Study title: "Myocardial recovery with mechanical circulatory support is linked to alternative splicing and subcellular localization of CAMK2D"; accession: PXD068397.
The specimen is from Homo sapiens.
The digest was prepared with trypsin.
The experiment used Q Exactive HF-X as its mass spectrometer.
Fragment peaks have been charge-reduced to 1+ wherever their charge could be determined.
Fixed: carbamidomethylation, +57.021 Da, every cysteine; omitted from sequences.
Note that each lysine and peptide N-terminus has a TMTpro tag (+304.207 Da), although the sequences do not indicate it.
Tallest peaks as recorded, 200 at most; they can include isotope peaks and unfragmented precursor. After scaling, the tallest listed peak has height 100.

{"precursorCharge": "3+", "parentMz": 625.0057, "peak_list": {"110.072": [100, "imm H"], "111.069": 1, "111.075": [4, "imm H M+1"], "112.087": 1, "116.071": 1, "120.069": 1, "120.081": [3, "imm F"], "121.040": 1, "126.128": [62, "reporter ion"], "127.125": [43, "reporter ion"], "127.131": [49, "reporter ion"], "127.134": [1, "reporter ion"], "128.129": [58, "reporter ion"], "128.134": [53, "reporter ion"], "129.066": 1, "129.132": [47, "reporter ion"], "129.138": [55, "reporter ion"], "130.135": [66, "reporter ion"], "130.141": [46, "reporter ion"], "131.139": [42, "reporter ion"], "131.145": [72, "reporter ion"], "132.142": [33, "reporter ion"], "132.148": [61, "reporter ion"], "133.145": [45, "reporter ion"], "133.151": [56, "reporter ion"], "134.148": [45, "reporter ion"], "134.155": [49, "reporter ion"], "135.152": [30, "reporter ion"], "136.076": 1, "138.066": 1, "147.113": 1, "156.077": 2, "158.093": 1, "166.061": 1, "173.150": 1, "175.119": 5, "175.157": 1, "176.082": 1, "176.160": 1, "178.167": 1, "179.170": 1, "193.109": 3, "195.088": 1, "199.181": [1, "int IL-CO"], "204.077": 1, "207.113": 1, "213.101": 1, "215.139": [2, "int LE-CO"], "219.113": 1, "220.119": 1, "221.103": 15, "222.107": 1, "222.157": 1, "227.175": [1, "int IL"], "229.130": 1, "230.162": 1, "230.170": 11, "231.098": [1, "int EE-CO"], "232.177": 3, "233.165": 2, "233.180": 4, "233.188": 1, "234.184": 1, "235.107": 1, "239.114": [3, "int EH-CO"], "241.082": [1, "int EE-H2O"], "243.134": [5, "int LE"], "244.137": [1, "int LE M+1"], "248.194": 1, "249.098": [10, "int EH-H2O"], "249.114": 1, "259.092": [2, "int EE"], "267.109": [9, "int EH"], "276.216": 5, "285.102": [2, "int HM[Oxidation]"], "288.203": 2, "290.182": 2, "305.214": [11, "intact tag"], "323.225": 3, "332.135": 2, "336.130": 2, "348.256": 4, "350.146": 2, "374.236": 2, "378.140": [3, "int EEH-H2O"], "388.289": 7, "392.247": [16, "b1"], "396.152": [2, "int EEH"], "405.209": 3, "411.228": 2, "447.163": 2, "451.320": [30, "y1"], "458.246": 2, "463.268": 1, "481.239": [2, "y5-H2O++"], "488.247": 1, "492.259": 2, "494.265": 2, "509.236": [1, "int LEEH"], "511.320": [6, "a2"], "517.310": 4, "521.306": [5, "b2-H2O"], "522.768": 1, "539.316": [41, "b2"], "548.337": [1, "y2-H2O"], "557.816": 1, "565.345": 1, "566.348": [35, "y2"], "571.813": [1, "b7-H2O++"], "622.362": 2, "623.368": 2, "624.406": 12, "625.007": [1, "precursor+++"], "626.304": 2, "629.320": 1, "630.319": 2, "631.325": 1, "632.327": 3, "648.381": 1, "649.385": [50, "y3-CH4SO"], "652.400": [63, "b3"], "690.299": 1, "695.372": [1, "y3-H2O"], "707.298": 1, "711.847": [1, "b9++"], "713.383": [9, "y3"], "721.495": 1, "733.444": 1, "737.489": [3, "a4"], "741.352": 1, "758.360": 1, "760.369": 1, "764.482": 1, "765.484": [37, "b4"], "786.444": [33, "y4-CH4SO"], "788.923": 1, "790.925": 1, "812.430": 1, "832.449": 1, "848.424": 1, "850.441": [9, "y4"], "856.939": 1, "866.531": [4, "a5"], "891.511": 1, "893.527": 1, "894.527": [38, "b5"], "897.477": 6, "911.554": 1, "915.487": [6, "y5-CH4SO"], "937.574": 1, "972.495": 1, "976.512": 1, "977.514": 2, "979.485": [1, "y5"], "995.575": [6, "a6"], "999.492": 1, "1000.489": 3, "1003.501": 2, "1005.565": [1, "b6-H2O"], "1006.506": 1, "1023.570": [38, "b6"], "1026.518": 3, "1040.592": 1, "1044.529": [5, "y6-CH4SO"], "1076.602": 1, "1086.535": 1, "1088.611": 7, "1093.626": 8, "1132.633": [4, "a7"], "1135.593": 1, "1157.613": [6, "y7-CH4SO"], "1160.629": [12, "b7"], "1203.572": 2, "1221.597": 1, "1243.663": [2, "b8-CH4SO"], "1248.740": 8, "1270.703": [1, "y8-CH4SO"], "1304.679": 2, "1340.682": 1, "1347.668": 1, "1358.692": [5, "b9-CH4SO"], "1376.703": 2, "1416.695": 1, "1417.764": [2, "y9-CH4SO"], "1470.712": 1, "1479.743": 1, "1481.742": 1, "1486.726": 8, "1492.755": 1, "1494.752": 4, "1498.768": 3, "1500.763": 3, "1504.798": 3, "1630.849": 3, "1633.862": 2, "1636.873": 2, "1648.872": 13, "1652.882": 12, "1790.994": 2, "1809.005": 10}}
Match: SFILEEHM[Oxidation]DK, 99%
Modifications: oxidation on M8
Calculated mass: 1871.9948 Da
Intensity explained: 84%
Cleavages seen: 9 of 9
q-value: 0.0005
Protein match: 3-hydroxyisobutyryl-CoA hydrolase, mitochondrial (HIBCH, Q6NVY1)
Location: 258-267
Organism: Homo sapiens
Measured neutral mass: 1871.995 Da
Residues the ladder does not order: none